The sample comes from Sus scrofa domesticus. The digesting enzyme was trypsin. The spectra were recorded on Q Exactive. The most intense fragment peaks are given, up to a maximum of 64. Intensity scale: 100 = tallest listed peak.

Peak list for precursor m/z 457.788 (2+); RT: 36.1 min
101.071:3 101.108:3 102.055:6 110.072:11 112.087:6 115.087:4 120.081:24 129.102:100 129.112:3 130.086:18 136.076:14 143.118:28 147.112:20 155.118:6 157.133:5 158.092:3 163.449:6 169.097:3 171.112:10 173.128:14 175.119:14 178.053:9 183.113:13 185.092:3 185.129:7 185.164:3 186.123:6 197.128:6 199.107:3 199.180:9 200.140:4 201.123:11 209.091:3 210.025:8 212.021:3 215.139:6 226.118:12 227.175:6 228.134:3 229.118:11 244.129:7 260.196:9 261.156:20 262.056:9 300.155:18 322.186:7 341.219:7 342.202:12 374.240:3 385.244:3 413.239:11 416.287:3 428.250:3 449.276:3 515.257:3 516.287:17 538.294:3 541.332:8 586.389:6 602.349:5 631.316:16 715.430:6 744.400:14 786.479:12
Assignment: KALDLINK
Estimated confidence: near certain
Close rivals: none
Modified residues: none | Monoisotopic mass: 913.5597 Da | Bonds covered: 7 of 7 | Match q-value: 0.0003 | Observed mass: 913.561 Da | Order not shown by the fragments: none
What each peak is:
147.112	y_1
261.156	y_2
374.240	y_3
602.349	y_5
715.430	y_6
786.479	y_7
200.140	b_2
428.250	b_4
541.332	b_5
129.102	y_1-H2O
130.086	y_1-NH3
244.129	y_2-NH3
183.113	b_2-NH3
101.108	a_1
449.276	p-NH3²⁺
300.155	int ALD
341.219	int LIN
342.202	int LDL
413.239	int ALDL